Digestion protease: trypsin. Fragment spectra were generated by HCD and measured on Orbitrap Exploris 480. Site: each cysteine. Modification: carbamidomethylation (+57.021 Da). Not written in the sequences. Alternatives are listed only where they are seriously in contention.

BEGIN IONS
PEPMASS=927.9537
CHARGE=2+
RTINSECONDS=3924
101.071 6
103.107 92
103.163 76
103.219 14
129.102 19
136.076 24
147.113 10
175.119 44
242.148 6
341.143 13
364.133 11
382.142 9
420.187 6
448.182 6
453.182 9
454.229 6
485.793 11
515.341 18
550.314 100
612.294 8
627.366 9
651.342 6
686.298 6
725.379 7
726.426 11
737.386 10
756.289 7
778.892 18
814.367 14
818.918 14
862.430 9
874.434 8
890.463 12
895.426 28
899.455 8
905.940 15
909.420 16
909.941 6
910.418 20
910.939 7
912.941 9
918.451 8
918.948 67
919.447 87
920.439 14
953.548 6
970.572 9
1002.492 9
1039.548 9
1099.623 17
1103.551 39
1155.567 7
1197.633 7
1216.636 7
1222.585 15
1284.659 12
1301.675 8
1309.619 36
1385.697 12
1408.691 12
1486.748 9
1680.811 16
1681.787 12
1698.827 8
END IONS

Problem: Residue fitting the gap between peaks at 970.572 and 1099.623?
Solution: A gap of 129.051 fits glutamate (E), residue mass 129.043.

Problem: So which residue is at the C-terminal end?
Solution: Arginine, written R.

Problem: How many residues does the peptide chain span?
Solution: 16 amino acid residues.

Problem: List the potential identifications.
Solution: MSYATSDENIVEAIRR, 0.99

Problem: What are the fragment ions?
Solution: Y immonium at 136.076 | y1 at 175.119 | b3-H2O at 364.133 | b3 at 382.142 | b4 at 453.182 | y8(2+) at 485.793 | y4 at 515.341 | y9(2+) at 550.314 | y11(2+) at 651.342 | y6-NH3 at 726.426 | y13(2+) at 737.386 | b7 at 756.289 | y14(2+) at 818.918 | y15(2+) at 862.430 | precursor-H2O(2+) at 918.948 | precursor-NH3(2+) at 919.447 | y8-NH3 at 953.548 | y8 at 970.572 | y9 at 1099.623 | y10-NH3 at 1197.633 | y11-NH3 at 1284.659 | y11 at 1301.675 | y12-NH3 at 1385.697

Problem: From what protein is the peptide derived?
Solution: Aminotransferase (BT_2415, Q8A529, Bacteroides thetaiotaomicron), residues 373 to 388; number of other genes with the same peptide: 7.

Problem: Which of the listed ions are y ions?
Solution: y1, y4, y8, y9, y11, y13, y14 and y15.

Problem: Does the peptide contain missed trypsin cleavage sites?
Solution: Missed sites: 1, after R15.